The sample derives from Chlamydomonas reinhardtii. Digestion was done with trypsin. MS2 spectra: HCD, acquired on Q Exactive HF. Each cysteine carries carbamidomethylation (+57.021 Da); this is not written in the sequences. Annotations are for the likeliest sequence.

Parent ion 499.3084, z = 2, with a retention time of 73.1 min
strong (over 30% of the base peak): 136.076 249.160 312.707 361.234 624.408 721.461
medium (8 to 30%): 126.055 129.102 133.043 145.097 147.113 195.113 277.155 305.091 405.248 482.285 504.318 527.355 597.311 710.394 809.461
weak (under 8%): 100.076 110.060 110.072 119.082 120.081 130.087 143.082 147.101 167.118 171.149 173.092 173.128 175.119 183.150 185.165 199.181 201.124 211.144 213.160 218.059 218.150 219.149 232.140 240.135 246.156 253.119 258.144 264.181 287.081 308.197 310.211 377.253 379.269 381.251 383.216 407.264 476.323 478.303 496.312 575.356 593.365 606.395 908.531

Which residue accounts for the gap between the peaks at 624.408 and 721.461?
The observed gap, 97.053, agrees with the residue mass of proline (P), 97.053.

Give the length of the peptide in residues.
9 residues in total.

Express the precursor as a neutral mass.
Result 996.602 Da; calc: (m/z − 1.00728) × 2.

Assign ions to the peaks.
147.113 -> y1 +K, 218.150 -> y2 +A, 527.355 -> y5 +PLV, 264.181 -> y5^2, 624.408 -> y6 +P, 312.707 -> y6^2, 721.461 -> y7 +P, 361.234 -> y7^2, 277.155 -> b2 +YL, 129.102 -> y1-H2O, 130.087 -> y1-NH3, 201.124 -> y2-NH3, 249.160 -> a2, 167.118 -> internal PP-CO, 183.150 -> internal LP-CO, 185.165 -> internal LV-CO, 195.113 -> internal PP, 211.144 -> internal LP, 213.160 -> internal LV, 308.197 -> internal LPP, 310.211 -> internal PLV, 381.251 -> internal PLVA, 405.248 -> internal LPPP, 407.264 -> internal PPLV, 478.303 -> internal PPLVA, 504.318 -> internal PPPLV, 575.356 -> internal PPPLVA, 136.076 -> immonium Y

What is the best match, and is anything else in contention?
YLPPPLVAK (very high, 99%)
Probable co-eluting peptide: ATCGSLVVIDVHAR, 3+, precursor 499.93. Ions: 173.092 -> b2, 175.119 -> y1, 246.156 -> y2, 383.216 -> y3, 482.285 -> y4, 597.311 -> y5, 710.394 -> y6, 809.461 -> y7, 908.531 -> y8